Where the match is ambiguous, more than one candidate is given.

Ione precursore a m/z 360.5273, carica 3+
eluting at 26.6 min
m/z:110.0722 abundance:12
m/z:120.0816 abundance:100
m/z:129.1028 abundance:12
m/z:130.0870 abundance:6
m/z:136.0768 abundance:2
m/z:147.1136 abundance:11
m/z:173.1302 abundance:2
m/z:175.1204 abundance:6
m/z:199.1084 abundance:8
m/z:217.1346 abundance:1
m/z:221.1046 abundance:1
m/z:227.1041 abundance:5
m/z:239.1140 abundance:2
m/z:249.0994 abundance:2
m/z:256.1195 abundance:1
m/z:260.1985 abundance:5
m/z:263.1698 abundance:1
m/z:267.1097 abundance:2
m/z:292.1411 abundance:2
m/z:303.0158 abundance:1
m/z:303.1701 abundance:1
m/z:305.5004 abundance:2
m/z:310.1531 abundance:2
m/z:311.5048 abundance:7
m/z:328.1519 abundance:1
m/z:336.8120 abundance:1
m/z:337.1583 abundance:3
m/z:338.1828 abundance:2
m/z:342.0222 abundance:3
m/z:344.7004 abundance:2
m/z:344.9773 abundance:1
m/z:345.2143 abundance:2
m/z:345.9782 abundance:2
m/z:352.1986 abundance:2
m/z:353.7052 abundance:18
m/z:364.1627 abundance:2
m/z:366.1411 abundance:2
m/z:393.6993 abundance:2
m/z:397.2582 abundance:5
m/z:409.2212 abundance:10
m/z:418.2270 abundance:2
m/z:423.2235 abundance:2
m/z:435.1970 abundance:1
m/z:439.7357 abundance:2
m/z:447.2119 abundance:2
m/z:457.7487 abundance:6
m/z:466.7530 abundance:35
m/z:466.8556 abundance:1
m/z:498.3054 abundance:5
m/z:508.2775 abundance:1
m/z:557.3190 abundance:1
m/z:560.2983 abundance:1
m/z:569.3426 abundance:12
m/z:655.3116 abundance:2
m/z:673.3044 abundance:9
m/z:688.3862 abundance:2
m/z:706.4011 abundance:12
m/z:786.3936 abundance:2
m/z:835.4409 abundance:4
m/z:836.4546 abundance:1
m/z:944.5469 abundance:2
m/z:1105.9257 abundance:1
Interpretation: FPEHATHLK (0.99)
Modified residues: none | Chemical formula: C50H74N14O13 | Error: +3.8 ppm | Intensity explained: 86% | Bond coverage: 8 of 8 | Taxon: Homo sapiens | Residues the ladder does not order: none
Fragment assignments: 110.0722 -> imm. H; 120.0816 -> imm. F; 129.1028 -> y1-H2O; 130.0870 -> y1-NH3; 147.1136 -> y1; 199.1084 -> int(PE-CO); 217.1346 -> a2; 221.1046 -> int(TH-H2O); 227.1041 -> int(PE); 239.1140 -> int(TH); 249.0994 -> int(EH-H2O); 256.1195 -> b4²⁺; 260.1985 -> y2; 267.1097 -> int(EH); 292.1411 -> int(HAT-H2O); 310.1531 -> int(HAT); 311.5048 -> y8³⁺; 344.7004 -> y6-H2O²⁺; 352.1986 -> int(THL); 353.7052 -> y6²⁺; 364.1627 -> int(PEH); 397.2582 -> y3; 409.2212 -> y7-H2O²⁺; 418.2270 -> y7²⁺; 435.1970 -> int(PEHA); 447.2119 -> int(HATH); 457.7487 -> y8-H2O²⁺; 466.7530 -> y8²⁺; 498.3054 -> y4; 569.3426 -> y5; 673.3044 -> int(PEHATH); 688.3862 -> y6-H2O; 706.4011 -> y6; 835.4409 -> y7

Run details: Species: Homo sapiens. Ion dissociation was performed by HCD.